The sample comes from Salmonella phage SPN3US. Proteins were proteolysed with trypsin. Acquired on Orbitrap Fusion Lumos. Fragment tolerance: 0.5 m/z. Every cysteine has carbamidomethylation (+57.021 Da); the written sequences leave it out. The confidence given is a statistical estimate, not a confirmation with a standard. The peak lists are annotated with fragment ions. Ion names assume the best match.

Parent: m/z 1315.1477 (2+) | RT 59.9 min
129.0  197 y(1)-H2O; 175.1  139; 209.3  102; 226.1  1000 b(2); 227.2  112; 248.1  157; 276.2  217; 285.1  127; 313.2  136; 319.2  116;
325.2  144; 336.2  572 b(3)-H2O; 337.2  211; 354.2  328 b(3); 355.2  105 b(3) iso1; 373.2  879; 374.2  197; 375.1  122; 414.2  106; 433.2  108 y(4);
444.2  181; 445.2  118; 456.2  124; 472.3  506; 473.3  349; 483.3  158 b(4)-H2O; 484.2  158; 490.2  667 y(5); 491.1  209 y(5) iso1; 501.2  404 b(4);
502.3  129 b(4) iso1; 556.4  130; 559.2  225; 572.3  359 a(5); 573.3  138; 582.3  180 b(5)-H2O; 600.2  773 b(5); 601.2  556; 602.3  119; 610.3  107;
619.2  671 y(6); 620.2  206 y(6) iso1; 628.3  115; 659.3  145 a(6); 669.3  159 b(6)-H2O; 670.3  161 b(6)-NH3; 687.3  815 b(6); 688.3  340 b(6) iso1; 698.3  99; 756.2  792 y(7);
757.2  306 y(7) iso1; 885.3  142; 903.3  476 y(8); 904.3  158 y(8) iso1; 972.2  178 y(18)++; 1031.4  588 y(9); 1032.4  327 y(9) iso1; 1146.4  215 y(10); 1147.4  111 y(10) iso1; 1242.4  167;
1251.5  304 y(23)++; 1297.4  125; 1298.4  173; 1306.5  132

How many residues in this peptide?
Number of residues: 24.

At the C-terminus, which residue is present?
Residue: lysine (K).

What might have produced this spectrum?
KPQFVSPGQMGNIVDKFHEGGNDK
Match confidence: 0.99
Other possibilities: none

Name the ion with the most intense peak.
That peak, m/z 226.1, is b(2): the first 2 residues (KP), charge 1+.

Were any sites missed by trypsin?
1 in total, after K16.